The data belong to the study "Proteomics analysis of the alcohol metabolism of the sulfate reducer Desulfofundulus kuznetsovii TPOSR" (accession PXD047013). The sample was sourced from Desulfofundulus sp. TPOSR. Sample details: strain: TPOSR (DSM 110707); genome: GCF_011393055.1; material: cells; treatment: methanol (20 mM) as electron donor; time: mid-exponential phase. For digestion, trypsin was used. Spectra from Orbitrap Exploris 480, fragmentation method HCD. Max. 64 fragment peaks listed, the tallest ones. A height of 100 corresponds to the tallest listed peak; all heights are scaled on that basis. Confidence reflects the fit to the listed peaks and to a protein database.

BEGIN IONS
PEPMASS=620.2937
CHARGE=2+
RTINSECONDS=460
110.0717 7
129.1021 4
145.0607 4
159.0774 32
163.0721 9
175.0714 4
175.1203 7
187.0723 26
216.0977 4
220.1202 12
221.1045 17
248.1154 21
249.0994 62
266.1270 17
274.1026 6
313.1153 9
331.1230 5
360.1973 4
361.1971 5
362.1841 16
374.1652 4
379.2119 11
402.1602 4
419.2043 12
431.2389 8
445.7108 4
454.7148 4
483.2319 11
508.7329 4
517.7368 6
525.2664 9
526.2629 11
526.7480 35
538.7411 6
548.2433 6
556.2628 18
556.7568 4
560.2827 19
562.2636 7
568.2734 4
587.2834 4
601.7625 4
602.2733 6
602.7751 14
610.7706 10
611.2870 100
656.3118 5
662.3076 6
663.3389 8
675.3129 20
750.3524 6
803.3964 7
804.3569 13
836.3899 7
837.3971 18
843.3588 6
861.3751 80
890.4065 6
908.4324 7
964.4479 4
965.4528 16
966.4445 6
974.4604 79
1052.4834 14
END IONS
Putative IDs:
* QHLGEDEAANR, secure, 99%
Formula: C49H78N18O20
Monoisotopic mass: 1238.5640 Da
Mass error: +7.1 ppm
Matched intensity: 62%
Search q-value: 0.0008
From protein: Isocitrate dehydrogenase (NAD+) (SAMN02745219_02406, A0A1M6ISS6)
Neutral mass: 1238.573 Da
Specificity: one end was not made by the enzyme
Order not shown by the fragments: A9-N10
Peak assignments:
110.0717,imm. H
159.0774,internal GE-CO
175.1203,y(1)
187.0723,internal GE
248.1154,b(2)-H2O
249.0994,b(2)-NH3
266.1270,b(2)
360.1973,y(3)
361.1971,b(3)-H2O
362.1841,b(3)-NH3
379.2119,b(3)
419.2043,b(4)-NH3
431.2389,y(4)
556.2628,y(10)++
560.2827,y(5)
611.2870,prec-H2O++
675.3129,y(6)
804.3569,y(7)
843.3588,y(8)-H2O
861.3751,y(8)
974.4604,y(9)